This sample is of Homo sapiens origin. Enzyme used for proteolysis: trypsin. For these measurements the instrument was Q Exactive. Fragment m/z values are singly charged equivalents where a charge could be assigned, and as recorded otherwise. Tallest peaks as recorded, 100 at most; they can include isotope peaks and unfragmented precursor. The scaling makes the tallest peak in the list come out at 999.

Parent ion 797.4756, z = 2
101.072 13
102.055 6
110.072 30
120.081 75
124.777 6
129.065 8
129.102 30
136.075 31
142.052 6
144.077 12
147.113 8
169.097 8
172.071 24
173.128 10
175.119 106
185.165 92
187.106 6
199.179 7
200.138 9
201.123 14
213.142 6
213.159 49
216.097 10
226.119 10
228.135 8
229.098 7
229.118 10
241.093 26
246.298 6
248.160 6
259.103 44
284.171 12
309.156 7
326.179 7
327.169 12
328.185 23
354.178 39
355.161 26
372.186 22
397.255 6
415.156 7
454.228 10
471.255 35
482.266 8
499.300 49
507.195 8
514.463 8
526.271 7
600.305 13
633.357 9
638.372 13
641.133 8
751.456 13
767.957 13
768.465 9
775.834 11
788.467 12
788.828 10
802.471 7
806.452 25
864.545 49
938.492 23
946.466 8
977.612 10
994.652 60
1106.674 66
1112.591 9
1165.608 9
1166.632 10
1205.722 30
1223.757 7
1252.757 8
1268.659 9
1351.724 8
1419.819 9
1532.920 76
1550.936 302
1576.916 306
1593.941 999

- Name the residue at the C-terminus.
  Arginine, R.

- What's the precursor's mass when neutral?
  Computed: 1592.937 Da. Method: (m/z − 1.00728) × 2.

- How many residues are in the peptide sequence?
  The peptide is 13 residues long.

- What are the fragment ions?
  imm Q	101.072
imm E	102.055
a1	144.077
b1	172.071
y1	175.119
b2-H2O	241.093
b2	259.103
b3-H2O	354.178
b3-NH3	355.161
b3	372.186
b4-NH3	454.228
b4	471.255
y4-NH3	482.266
y4	499.300
b5	600.305
y5-NH3	638.372
y6-NH3	751.456
p-H2O^2	788.467
y7-NH3	864.545
y8-NH3	977.612
y8	994.652
y9-NH3	1106.674
y10-NH3	1205.722
b12	1419.819
p	1593.941

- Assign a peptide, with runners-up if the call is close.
  1. (carb)-QSLVELLIRPVQR, probability 90%

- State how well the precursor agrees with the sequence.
  The error is +0.3 ppm relative to the theoretical m/z of 797.4754.